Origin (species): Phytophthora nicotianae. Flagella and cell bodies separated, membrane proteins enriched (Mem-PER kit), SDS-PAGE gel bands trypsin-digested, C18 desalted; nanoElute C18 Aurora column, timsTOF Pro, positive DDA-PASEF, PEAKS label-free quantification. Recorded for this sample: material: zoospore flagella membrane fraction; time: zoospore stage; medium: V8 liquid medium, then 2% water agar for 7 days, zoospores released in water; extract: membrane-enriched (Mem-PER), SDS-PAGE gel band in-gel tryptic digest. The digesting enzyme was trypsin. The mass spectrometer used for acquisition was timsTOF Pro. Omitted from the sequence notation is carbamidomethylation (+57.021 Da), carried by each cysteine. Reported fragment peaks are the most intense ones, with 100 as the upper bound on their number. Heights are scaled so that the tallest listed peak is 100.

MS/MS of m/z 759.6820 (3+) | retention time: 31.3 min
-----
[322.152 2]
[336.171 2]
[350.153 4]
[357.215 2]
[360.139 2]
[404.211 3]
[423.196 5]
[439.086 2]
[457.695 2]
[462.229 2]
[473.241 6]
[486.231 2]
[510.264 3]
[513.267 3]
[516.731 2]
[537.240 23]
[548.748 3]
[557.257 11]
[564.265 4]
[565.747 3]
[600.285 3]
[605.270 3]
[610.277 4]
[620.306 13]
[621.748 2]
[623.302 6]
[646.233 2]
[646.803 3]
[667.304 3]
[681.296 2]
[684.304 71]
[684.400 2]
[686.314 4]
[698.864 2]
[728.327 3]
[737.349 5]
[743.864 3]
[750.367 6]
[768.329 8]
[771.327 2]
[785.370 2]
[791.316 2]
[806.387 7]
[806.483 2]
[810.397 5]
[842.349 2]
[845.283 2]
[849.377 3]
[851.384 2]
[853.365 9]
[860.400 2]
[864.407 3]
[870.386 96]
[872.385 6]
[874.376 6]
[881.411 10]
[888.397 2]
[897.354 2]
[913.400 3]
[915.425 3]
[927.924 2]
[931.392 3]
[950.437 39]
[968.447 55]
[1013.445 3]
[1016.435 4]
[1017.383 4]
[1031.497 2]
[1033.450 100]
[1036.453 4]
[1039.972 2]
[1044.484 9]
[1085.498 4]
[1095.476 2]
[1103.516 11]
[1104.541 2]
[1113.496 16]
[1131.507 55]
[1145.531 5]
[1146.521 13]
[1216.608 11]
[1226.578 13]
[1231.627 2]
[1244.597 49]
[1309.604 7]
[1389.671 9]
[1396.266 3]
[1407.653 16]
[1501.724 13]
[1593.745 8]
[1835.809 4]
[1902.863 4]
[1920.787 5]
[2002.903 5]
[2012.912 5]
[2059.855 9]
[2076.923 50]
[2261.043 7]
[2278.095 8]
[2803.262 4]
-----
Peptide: TVGVSHNDASYLYWFNM(ox)EK
Conf.: 0.99
Calculated monoisotopic mass: 2276.0208 Da | Mass error: +1.5 ppm | Explained intensity: 76% | Bond coverage: 10 of 18 | From protein: Cytochrome c oxidase subunit 5B (AM587_10000593, W2K8H5) | Protein positions: 82-100 | Species: Phytophthora nicotianae | Residues whose order the peaks leave open: T1-V2, G3-V4, S5-A9, M17-K19
Annotation: 423.196 is y3, 537.240 is y4, 684.304 is y5, 870.386 is y6, 1033.450 is y7, 1146.521 is y8, 1309.604 is y9, 1920.787 is y15, 2076.923 is y17, 357.215 is b4, 881.411 is b9, 968.447 is b10, 1131.507 is b11, 1244.597 is b12, 1407.653 is b13, 1593.745 is b14, 927.924 is b16^2, 473.241 is y4-64, 620.306 is y5-64, 806.387 is y6-64, 853.365 is y6-17, 1016.435 is y7-17, 2002.903 is y16-17, 2012.912 is y17-64, 2059.855 is y17-17, 950.437 is b10-18, 1113.496 is b11-18, 557.257 is b11-18^2, 1226.578 is b12-18, 1389.671 is b13-18, 1103.516 is a11, 1216.608 is a12, 350.153 is int YW